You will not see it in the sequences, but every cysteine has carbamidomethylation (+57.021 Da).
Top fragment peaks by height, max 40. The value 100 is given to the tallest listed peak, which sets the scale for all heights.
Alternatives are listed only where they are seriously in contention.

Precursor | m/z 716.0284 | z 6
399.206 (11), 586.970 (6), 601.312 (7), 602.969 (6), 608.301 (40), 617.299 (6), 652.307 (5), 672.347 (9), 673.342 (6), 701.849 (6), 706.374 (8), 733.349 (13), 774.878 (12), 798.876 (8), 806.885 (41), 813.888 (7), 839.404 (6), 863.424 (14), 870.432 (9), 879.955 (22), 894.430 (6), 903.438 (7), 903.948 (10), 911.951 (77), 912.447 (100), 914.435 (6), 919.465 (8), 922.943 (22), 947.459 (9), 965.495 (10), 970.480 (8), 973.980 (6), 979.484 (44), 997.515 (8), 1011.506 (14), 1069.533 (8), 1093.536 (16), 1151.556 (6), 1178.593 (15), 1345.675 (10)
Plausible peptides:
1) AFVTHGGANGVYEAIYHGIPMIGIPLFGEQHDNIAHM[Oxidation]VAK: probable
Modified residues: oxidation on M37; Formula: C195H292N52O54S2; Calculated mass: 4290.1143 Da; Mass error: +2.9 ppm; Bond coverage: 15 of 39; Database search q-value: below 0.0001; Observed mass: 4290.127 Da
Peaks accounted for: 912.447 b10 | 911.951 y16^2+ | 979.484 b19^2+ | 806.885 y14^2+ | 608.301 y16^3+ | 879.955 y16-CH4SO^2+ | 922.943 b18^2+ | 1093.536 b21^2+ | 1178.593 b23^2+ | 863.424 y15^2+ | 1011.506 b11 | 733.349 y13^2+ | 774.878 y14-CH4SO^2+ | 399.206 internal GIPM | 672.347 y6 | 970.480 b19-H2O^2+ | 903.438 y16-NH3^2+ | 601.312 y5 | 914.435 b18-NH3^2+ | 894.430 b17^2+ | 1151.556 y10 | 652.307 b13^2+

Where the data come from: Species of origin: Mus musculus. Conditions of this sample: material: primary hepatocytes; genotype: liver-specific Cluh knockout. Proteins were proteolysed with trypsin. Fragmentation: HCD; instrument: Q Exactive.